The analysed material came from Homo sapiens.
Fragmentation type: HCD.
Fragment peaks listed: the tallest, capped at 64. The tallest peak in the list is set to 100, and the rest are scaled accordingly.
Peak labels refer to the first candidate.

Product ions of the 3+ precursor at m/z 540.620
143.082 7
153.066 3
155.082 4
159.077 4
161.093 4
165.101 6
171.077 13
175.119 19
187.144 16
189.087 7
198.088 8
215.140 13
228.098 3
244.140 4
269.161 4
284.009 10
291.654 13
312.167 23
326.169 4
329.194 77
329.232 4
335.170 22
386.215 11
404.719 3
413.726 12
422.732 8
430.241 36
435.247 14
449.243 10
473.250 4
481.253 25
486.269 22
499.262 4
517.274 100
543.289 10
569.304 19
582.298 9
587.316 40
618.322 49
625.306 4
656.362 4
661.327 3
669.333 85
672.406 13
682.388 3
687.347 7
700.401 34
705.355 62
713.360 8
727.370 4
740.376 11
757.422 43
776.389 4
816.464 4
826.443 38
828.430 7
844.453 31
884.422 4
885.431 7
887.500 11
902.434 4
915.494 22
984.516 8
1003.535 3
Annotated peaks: internal PG (155.08); internal SA (159.08); internal ST-CO (161.09); y3++ (165.10); internal ST-H2O (171.08); y1 (175.12); internal TL-CO (187.14); internal ST (189.09); internal TL (215.14); b2 (244.14); y3-NH3 (312.17); y3 (329.19); a3 (329.23); b8-H2O++ (413.73); b8++ (422.73); y4 (430.24); b9-H2O++ (449.24); b4 (486.27); y5-H2O (499.26); y5 (517.27); b11-H2O++ (543.29); b5-H2O (569.30); b5 (587.32); y6 (618.32); a6 (672.41); b6-H2O (682.39); y7-H2O (687.35); b6 (700.40); y7 (705.36); b7 (757.42); y8 (776.39); a8 (816.46); b8-H2O (826.44); b8 (844.45); a9 (887.50); y10-H2O (902.43); b9 (915.49); b10-H2O (984.52)
Putative peptide: SRLETLGSASTSTPGR
Posterior probability: 99%
Monoisotopic mass: 1618.8275 Da
Protein match: Sororin (CDCA5, Q96FF9)
Position in protein: 147-162
Protein's organism: Homo sapiens
Precursor neutral mass: 1618.838 Da
Order not fixed by the main ion series: S1-R2, L3-E4, P14-G15